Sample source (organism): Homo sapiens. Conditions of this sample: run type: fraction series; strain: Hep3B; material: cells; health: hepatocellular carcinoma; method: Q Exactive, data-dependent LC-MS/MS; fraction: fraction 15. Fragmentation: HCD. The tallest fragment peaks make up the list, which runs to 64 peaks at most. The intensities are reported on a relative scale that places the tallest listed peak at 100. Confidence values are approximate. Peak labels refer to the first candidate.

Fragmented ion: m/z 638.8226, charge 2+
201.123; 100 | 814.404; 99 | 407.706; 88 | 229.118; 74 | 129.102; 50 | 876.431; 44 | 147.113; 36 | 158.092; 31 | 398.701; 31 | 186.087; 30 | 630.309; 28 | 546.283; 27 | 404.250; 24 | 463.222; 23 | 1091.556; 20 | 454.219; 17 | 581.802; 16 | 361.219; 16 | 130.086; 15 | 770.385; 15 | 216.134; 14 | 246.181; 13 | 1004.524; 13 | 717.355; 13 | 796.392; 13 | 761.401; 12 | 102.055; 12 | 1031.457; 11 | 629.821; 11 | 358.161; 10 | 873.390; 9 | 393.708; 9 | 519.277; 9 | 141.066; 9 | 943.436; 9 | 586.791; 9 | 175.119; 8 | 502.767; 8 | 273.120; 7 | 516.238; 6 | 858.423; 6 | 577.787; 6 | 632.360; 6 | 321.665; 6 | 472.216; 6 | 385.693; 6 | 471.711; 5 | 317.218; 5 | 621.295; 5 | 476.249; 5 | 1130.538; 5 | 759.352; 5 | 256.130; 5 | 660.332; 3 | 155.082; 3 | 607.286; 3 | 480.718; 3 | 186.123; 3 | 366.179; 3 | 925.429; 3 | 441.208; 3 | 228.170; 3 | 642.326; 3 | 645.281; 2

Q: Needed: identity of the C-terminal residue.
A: Lysine (K).

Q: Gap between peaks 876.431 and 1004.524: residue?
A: The gap is 128.093, which matches lysine (K), residue mass 128.095.

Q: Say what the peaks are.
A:
y1 +K 147.113
y2 +V 246.181
y3 +A 317.218
y4 +S 404.250
y5 +D 519.277
y6 +I 632.360
y7 +E 761.401
y8 +D 876.431
y9 +K 1004.524
y9++ 502.767
y10 +S 1091.556
y10++ 546.283
y11++ +A 581.802
b2 +NA 186.087
b3 +S 273.120
b5 +KD 516.238
b6 +E 645.281
b8 +ID 873.390
b9++ +S 480.718
b10 +A 1031.457
b11 +V 1130.538
y1-H2O 129.102
y1-NH3 130.086
y2-H2O 228.170
y8-H2O 858.423
b9-H2O++ 471.711
a2 158.092
precursor-H2O++ 629.821
precursor-NH3++ 630.309
internal-DEI 358.161
imm(E) 102.055
b9-H2O++ isotope 472.216

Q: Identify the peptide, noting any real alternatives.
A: NASKDEIDSAVK (99%)